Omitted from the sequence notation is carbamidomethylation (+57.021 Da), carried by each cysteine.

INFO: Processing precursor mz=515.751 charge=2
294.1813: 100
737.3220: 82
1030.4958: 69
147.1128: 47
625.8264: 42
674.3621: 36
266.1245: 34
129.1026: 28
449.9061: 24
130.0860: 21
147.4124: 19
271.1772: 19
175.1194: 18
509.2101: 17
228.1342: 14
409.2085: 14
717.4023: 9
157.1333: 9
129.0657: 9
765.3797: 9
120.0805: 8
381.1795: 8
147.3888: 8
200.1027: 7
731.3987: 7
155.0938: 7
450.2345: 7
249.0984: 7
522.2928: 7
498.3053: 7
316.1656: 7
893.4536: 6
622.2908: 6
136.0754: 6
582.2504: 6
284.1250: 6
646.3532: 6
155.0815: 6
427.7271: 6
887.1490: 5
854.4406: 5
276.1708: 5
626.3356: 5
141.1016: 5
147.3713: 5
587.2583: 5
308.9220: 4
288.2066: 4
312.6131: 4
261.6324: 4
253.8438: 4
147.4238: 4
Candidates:
- HQNEIN[Deamidated]FK [50%]
- HQNELN[Deamidated]FK [50%]
Leucine and isoleucine cannot be told apart here.
Assigned peaks (first sequence):
y2 294.1813
b6 737.3220
precursor 1030.4958
y1 147.1128
b2 266.1245
y1-H2O 129.1026
y1-NH3 130.0860
b4 509.2101
y3 409.2085
y6 765.3797
immonium F 120.0805
b2-NH3 249.0984
y4 522.2928
b5 622.2908
y2-H2O 276.1708

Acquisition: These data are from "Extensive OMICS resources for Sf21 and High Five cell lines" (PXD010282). The study's record names Spodoptera frugiperda and Trichoplusia ni. The sample: strain: High Five; material: cells; extract: tryptic peptides, high pH reversed-phase prefractionated; method: MaxQuant Andromeda peak list, HCD FTMS. The digestion used trypsin. The peak lists were processed by MaxQuant, which moves fragments of known charge to their 1+ m/z.